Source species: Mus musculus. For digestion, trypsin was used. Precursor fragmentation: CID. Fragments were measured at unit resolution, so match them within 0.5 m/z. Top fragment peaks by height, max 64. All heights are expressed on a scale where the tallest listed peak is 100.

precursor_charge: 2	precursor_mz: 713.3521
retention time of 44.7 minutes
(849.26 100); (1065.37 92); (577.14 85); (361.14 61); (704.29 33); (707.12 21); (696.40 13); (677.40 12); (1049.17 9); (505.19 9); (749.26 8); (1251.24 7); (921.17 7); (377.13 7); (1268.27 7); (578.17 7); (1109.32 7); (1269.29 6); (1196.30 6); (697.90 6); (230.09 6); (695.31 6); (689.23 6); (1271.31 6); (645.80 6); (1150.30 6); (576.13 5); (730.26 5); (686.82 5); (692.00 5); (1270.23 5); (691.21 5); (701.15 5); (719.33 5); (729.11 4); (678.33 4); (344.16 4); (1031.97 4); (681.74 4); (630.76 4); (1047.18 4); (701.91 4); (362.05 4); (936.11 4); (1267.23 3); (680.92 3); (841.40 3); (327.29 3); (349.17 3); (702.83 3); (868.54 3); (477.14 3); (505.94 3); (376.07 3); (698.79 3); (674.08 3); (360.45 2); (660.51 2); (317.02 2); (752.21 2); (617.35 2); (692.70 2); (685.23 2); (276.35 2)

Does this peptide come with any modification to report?
Yes, the peptide bears a TMT 6/10/11-plex tag on the N-terminus.

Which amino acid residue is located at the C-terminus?
Residue: arginine (R).

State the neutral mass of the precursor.
Neutral mass = 2 × (m/z − 1.00728) = 1424.690 Da.

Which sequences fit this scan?
(+229.16)-FQATGDSEWR
Est. probability: 99%

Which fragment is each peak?
349.17 is a1, 361.14 is y2, 362.05 is y2 13C, 377.13 is b1, 477.14 is a2, 505.19 is b2, 576.13 is b3, 577.14 is y4, 578.17 is y4 13C, 674.08 is y5-18, 677.40 is b4, 678.33 is b4 13C, 704.29 is prec-18(2+), 749.26 is y6, 849.26 is b6, 921.17 is y8, 1049.17 is y9, 1065.37 is b8

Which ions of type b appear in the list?
b1, b2, b3, b4, b6 and b8.

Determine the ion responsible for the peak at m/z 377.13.
Ion b1 is the peak at m/z 377.13: the first residue (F), charge 1+.